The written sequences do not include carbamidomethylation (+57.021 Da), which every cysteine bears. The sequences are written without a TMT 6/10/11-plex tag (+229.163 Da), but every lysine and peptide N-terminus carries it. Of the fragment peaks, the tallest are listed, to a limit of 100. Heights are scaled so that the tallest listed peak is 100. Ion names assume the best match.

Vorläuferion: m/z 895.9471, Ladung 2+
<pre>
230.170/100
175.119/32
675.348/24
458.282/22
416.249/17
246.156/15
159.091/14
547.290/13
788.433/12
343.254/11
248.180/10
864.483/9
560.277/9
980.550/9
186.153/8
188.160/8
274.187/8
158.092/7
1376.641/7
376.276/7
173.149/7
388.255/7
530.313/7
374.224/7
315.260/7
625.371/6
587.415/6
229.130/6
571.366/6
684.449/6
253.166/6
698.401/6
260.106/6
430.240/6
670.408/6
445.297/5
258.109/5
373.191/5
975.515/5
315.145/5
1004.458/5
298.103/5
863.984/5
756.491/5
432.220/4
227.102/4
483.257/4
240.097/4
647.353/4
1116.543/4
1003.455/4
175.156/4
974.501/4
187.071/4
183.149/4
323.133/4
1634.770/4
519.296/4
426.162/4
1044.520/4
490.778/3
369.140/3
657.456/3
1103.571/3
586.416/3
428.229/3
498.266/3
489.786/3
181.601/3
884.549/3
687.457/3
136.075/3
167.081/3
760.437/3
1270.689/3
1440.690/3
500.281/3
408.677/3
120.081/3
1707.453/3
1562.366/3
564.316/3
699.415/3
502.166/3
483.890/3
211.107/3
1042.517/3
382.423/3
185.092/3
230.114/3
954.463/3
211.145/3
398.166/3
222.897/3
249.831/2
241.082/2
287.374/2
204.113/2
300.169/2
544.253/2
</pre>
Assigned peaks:
175.119	y1 +R
246.156	y2 +A
432.220	y4 +GE
560.277	y5 +Q
1003.455	y8 +WQE
1116.543	y9 +L
416.249	b1 +W
547.290	b2 +M
675.348	b3 +Q
788.433	b4 +L
158.092	y1-NH3
229.130	y2-NH3
388.255	a1
519.296	a2
647.353	a3
760.437	a4
240.097	int(GEA-H2O)
258.109	int(GEA)
373.191	int(MQL)
428.229	int(QLW)
159.091	W immonium
230.170	intact tag
Candidate: WMQLWQEQGEAR (0.99)
PTMs: only the fixed ones | Monoisotopic mass: 1789.8773 Da | Precursor error: +1.3 ppm | Observed mass: 1789.880 Da | Order taken from the database: W5-E7, G9-E10
Likely interfering peptide: GSVGPAPSLSELDLRPPSPINLSR, 3+, precursor 896.83. Ions: b2 374.224, b4 530.313, b6 698.401, y6 699.415, y9 980.550

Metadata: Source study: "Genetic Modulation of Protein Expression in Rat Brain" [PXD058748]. The biological material was derived from Rattus norvegicus. Sample conditions: material: whole brain. The proteins had been digested by trypsin. The spectra come from Orbitrap Fusion, and fragmentation was by HCD.